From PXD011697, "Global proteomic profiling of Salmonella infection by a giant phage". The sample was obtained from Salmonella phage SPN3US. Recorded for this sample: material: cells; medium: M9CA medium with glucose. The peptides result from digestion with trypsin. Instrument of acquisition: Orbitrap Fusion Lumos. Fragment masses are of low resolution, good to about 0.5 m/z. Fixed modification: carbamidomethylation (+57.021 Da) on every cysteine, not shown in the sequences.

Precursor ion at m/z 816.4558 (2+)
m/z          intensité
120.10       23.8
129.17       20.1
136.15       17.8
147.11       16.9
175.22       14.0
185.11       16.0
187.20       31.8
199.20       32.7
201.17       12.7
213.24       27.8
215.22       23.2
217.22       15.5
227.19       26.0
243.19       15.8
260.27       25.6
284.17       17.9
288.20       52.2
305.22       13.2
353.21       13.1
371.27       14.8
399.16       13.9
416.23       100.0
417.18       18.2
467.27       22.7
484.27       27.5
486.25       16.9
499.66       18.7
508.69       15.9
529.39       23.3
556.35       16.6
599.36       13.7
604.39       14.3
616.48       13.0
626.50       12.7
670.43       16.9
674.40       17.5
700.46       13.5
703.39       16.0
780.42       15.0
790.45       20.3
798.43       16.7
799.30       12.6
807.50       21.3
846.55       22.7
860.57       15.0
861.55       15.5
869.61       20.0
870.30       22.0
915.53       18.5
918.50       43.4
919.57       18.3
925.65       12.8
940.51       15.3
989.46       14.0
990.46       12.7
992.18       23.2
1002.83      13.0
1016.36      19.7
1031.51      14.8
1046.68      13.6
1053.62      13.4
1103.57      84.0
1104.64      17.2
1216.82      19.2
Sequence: (+26.02)-FNQIGSLTETLAAIK
P(correct): 0.85
Other possibilities: n/a
Mods: an acetaldehyde adduct on the N-terminus
Error: +2.5 ppm
Backbone bonds with an ion: 8 of 14
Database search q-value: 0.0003
Neutral mass: 1630.897 Da
Stretches of unproven order: F1-N2, S6-L7, T8-E9, T10-A13
Fragment matches: b(3) (416.23), y(11) (1103.57), b(2) (288.20), y(2) (260.27), immonium F (120.10), b(4) (529.39), y(8) (846.55), precursor-H2O++ (807.50), y(1)-H2O (129.17), b(8)-H2O (869.61), y(12) (1216.82), b(3) M+1 (417.18), y(11) M+1 (1104.64), y(1) (147.11), y(2)-NH3 (243.19), b(3)-NH3 (399.16), y(10) (1046.68), y(6) (616.48)